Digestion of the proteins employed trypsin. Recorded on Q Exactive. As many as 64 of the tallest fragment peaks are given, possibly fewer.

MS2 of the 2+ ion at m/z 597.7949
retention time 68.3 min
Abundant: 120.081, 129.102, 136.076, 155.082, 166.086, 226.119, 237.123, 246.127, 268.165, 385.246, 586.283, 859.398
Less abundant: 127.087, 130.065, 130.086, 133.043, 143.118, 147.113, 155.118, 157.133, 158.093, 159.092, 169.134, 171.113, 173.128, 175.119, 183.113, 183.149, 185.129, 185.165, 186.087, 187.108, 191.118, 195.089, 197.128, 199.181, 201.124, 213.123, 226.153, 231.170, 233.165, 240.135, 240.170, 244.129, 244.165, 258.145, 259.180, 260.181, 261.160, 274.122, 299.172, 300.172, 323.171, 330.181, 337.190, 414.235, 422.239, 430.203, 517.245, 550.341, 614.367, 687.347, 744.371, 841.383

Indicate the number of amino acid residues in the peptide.
Length: 11 residues.

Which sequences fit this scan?
C[+57.0215]LKDGLGDVAF - confident, 99%

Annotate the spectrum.
120.081: imm(F), 133.043: a1, 166.086: y1, 237.123: y2, 246.127: a2, 274.122: b2, 414.235: int(LKDG), 430.203: b8 2+, 517.245: b4, 687.347: b6, 744.371: b7, 841.383: b8-H2O, 859.398: b8